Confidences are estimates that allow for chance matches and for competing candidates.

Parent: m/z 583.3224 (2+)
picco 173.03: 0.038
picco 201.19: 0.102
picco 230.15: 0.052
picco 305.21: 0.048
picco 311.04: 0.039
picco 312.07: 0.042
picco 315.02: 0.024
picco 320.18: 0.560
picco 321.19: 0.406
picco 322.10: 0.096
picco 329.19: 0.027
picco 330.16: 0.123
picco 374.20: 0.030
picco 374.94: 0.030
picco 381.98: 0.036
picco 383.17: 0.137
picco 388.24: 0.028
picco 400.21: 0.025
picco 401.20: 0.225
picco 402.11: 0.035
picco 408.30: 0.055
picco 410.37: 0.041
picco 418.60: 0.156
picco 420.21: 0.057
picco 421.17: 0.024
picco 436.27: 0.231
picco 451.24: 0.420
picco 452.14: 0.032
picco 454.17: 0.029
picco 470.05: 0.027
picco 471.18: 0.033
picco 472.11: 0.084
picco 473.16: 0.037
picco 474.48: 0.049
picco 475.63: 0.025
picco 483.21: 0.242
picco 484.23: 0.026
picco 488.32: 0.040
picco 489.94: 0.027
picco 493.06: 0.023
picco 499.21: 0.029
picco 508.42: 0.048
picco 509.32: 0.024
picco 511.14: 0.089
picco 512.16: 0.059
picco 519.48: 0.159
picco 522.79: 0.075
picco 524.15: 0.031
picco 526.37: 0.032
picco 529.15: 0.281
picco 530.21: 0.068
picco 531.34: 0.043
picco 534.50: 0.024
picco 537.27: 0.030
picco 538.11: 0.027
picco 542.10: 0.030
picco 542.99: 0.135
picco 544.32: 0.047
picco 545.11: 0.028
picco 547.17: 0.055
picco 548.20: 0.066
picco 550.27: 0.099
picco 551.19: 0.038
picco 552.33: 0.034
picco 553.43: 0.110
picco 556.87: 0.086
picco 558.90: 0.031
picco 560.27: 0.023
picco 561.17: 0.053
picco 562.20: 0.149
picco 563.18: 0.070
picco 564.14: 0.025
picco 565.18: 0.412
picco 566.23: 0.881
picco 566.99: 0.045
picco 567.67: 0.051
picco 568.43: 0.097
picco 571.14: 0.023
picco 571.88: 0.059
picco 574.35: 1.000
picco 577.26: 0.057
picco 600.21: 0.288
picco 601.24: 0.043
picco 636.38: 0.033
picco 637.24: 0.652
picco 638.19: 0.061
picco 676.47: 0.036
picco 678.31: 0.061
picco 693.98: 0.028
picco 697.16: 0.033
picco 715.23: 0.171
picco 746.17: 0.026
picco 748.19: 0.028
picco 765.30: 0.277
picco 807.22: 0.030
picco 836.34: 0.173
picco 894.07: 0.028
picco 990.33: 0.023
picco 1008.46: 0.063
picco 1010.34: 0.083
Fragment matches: 451.24 -> y1, 566.23 -> y2, 637.24 -> y3, 765.30 -> y4, 836.34 -> y5, 418.60 -> y5(2+), 483.21 -> y6(2+), 201.19 -> b2, 330.16 -> b3, 401.20 -> b4, 529.15 -> b5, 600.21 -> b6, 715.23 -> b7, 312.07 -> b3-H2O, 511.14 -> b5-H2O, 697.16 -> b7-H2O, 173.03 -> a2, 383.17 -> b4-H2O or y4(2+), 574.35 -> precursor-H2O(2+), 402.11 -> b4+i, 452.14 -> y1+i, 530.21 -> b5+i, 601.24 -> b6+i, 638.19 -> y3+i
Leading candidate: SLEAQADK[+304.2071]
Certainty: 99%
Other possibilities: n/a
Formula: C43[13C]7H85N11[15N]2O18
Calculated mass: 1164.6311 Da
Precursor mass error: -0.7 ppm
Bonds covered: 6 of 7
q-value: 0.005
Protein: Tropomyosin beta chain (TPM2, P07951)
Observed mass: 1164.630 Da
Residues the ladder does not order: S1-L2

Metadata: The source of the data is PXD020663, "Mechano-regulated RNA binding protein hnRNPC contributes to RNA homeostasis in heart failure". The sample is from Homo sapiens. Proteins were cut into peptides with trypsin. Recorded with CID fragmentation (instrument: Orbitrap Fusion Lumos). Low-resolution MS/MS; allow 0.5 m/z on fragment masses.